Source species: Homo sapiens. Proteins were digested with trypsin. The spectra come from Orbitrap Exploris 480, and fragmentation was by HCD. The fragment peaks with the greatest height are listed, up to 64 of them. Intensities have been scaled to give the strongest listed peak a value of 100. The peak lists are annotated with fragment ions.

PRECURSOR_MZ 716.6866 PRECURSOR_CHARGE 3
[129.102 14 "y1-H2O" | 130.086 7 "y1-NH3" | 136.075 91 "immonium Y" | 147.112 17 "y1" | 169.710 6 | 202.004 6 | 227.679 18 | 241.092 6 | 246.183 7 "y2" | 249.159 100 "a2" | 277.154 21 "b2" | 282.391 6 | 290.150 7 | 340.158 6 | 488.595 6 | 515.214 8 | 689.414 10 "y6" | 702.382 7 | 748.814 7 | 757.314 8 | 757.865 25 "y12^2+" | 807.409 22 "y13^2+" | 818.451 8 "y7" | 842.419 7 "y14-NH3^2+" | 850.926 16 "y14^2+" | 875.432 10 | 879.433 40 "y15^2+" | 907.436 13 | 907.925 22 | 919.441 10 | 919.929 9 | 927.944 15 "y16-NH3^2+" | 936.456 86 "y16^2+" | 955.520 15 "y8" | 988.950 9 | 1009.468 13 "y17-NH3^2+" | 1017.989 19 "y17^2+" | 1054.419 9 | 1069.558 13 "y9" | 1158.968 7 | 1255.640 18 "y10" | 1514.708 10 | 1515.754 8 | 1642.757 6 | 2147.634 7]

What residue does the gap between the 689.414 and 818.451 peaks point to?
That is a gap of 129.037, so it matches glutamate (E) (residue mass 129.043).

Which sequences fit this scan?
* LYNGSVC(+57.02)VWNHETQTLVK | 99%

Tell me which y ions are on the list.
y1, y2, y6, y7, y8, y9, y10, y12, y13, y14, y15, y16 and y17.

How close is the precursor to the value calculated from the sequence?
Taking 716.6896 as the calculated m/z, the error equals -4.2 ppm.